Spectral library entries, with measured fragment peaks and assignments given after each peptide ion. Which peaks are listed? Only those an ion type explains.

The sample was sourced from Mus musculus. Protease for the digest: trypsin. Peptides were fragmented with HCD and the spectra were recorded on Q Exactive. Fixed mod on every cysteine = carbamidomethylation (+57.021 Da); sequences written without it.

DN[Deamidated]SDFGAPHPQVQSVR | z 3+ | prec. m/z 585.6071
	MZ=175.1187, y=12, id=y1
	MZ=203.0661, y=6, id=a2
	MZ=207.1243, y=14, id=int(PH-CO)
	MZ=213.0503, y=8, id=b2-H2O
	MZ=226.1185, y=7, id=int(PQ)
	MZ=231.0606, y=19, id=b2
	MZ=235.1200, y=35, id=int(PH)
	MZ=257.1611, y=5, id=y2-NH3
	MZ=290.0980, y=5, id=a3
	MZ=300.0813, y=18, id=b3-H2O
	MZ=318.0927, y=12, id=b3
	MZ=320.1228, y=11, id=int(DFG)
	MZ=363.1767, y=9, id=int(HPQ)
	MZ=407.2316, y=10, id=y7^2+
	MZ=415.1066, y=11, id=b4-H2O
	MZ=475.7557, y=10, id=y8^2+
	MZ=524.2864, y=34, id=y9^2+
	MZ=559.8060, y=10, id=y10^2+
	MZ=588.3162, y=57, id=y11^2+
	MZ=661.8509, y=48, id=y12^2+
	MZ=719.3642, y=37, id=y13^2+
	MZ=762.8801, y=14, id=y14^2+
	MZ=763.3851, y=14, id=y14^2+ isotope
	MZ=796.4249, y=5, id=y7-NH3
	MZ=813.4557, y=100, id=y7
	MZ=1047.5670, y=22, id=y9
P(correct): 95%